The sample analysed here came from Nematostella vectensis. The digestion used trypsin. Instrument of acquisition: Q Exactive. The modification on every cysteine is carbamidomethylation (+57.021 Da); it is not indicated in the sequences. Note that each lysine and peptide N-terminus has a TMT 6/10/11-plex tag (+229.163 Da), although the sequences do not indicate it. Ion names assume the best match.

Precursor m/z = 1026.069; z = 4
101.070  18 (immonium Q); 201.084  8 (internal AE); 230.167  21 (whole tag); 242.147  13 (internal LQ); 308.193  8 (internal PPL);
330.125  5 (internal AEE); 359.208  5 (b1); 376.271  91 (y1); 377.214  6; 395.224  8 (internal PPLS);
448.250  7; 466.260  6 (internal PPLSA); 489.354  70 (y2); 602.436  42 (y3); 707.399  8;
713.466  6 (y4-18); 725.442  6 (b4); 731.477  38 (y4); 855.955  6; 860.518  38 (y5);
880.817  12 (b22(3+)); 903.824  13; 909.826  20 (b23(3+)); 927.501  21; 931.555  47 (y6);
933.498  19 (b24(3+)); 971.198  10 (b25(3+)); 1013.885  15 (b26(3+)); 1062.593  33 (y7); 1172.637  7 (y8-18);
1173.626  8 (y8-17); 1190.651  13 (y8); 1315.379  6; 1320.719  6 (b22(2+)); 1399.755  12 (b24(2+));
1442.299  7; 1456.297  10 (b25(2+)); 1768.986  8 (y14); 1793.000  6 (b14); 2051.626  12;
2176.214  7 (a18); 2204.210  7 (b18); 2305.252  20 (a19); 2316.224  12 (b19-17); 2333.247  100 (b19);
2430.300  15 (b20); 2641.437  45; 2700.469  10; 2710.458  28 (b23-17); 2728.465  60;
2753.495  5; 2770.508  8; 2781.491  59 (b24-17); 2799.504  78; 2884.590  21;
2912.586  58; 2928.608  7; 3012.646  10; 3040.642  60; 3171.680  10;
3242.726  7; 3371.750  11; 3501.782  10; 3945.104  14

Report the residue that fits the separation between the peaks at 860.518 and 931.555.
A gap of 71.037 fits alanine (A), residue mass 71.037.

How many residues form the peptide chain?
It contains 33 residues.

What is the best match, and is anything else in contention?
ELPRPSNVNTSVLRPTNVEPPLSALQMAEELIK
ID confidence: 99%